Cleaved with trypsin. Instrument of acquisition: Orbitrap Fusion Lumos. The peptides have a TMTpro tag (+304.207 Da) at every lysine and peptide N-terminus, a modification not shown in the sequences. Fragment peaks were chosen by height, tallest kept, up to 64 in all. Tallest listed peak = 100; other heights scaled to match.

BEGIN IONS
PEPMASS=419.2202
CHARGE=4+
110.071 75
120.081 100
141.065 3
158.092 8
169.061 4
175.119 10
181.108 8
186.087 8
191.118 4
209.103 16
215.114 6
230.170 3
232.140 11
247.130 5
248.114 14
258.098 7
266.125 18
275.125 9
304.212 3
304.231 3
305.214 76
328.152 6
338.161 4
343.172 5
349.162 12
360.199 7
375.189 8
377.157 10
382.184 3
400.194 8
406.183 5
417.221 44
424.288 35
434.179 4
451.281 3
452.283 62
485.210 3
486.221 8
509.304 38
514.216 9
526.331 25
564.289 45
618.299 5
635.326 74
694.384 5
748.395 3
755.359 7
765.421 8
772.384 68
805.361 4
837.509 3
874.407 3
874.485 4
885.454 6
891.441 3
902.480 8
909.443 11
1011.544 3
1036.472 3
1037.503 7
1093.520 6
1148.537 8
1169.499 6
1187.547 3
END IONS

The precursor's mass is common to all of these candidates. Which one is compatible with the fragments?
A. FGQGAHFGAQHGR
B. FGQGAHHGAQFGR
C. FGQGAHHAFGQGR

FGQGAHHAFGQGR, labeled C. The b and y ion matches total 10 for A, 11 for B and 14 for C.

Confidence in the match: 99%
Annotation:
mz,ion
175.119,y1 +R
232.140,y2 +G
360.199,y3 +Q
417.221,y4 +G
564.289,y5 +F
635.326,y6 +A
772.384,y7 +H
909.443,y8 +H
1037.503,y10 +GA
452.283,b1 +F
509.304,b2 +G
694.384,b4 +QG
765.421,b5 +A
902.480,b6 +H
158.092,y1-NH3
215.114,y2-NH3
343.172,y3-NH3
400.194,y4-NH3
618.299,y6-NH3
755.359,y7-NH3
1148.537,y11-NH3
748.395,b5-NH3
885.454,b6-NH3
424.288,a1
874.485,a6
181.108,internal AH-CO
186.087,internal GQ
209.103,internal AH
247.130,internal HH-CO
266.125,internal GAH
275.125,internal HH
110.071,imm H
120.081,imm F
305.214,whole tag